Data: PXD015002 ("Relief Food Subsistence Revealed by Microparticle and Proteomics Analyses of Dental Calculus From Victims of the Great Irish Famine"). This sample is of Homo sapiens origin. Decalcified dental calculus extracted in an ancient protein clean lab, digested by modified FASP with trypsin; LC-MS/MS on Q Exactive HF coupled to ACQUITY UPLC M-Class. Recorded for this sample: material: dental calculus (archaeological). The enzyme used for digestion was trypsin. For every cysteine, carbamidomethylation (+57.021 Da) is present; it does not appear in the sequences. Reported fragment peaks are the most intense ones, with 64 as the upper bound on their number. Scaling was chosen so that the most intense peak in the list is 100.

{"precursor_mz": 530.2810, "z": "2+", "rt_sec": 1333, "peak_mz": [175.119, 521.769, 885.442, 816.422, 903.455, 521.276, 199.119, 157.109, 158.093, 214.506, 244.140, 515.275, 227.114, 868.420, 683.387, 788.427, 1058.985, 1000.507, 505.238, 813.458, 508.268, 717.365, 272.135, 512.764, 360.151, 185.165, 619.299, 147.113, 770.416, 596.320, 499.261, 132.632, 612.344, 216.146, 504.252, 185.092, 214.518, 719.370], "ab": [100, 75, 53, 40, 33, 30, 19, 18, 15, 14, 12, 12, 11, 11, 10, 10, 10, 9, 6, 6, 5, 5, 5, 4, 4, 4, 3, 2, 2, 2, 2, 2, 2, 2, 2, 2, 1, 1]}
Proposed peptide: RSPTLGASN[Deamidated]R
Assignment confidence: firm, 99%
Modifications: deamidation on N9 | Chemical formula: C42H74N16O16 | Share of listed intensity explained: 79% | Backbone bonds with an ion: 8 of 9 | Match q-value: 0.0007 | From protein: Myeloperoxidase (MPO, P05164) | Position in protein: 184-193 | Species: Homo sapiens | Observed mass: 1058.547 Da | Residues the ladder does not order: T4-L5
Fragment matches:
- y1, 175.12
- precursor-NH3(2+), 521.77
- b9, 885.44
- y8, 816.42
- y9, 903.46
- precursor-H2O(2+), 521.28
- y1-H2O, 157.11
- y1-NH3, 158.09
- b2, 244.14
- b2-NH3, 227.11
- b9-NH3, 868.42
- b7, 683.39
- y5, 505.24
- y2-H2O, 272.14
- y3-NH3, 360.15
- b8, 770.42
- b6, 612.34
- a2, 216.15
- SP internal, 185.09
- y7, 719.37